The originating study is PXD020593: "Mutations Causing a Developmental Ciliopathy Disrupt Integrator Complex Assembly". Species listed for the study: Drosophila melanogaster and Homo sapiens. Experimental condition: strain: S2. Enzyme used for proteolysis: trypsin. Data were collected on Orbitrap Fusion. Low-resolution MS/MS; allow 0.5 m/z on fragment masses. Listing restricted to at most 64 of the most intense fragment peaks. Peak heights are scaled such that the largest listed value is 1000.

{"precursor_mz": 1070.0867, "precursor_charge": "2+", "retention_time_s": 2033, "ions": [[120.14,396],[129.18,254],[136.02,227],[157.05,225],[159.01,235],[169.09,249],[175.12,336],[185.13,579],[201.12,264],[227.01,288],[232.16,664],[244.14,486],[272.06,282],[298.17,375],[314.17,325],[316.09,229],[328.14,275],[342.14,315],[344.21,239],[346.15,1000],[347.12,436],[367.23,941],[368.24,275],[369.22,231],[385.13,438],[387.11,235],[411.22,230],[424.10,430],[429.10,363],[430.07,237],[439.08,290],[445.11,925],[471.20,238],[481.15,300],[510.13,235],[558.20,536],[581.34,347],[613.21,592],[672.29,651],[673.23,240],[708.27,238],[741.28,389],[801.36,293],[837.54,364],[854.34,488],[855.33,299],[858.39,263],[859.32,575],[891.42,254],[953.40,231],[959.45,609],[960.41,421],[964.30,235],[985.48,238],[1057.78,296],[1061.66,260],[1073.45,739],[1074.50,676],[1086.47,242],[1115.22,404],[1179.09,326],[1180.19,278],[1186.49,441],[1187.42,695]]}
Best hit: LALSLGGNQVLNTWNLVNGR, 0.99
Mods: none
Elemental formula: C94H155N29O28
Monoisotopic mass: 2138.1596 Da
Matched intensity: 46%
Bonds covered: 14 of 19
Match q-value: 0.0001
Protein: Uncharacterized protein (CG12608, C5I7E2)
Precursor neutral mass: 2138.159 Da
Assigned peaks: 157.05 = a2 or y1-H2O; 159.01 = imm(W); 175.12 = y1; 185.13 = b2; 232.16 = y2; 298.17 = b3; 328.14 = y3-H2O; 346.15 = y3; 367.23 = b4-H2O; 368.24 = b4-H2O 13C; 385.13 = b4; 445.11 = y4; 558.20 = y5; 672.29 = y6; 673.23 = y6 13C; 708.27 = b8-H2O; 854.34 = b9; 855.33 = b9 13C; 858.39 = y7; 953.40 = b10; 959.45 = y8; 960.41 = y8 13C; 1073.45 = y9; 1186.49 = y10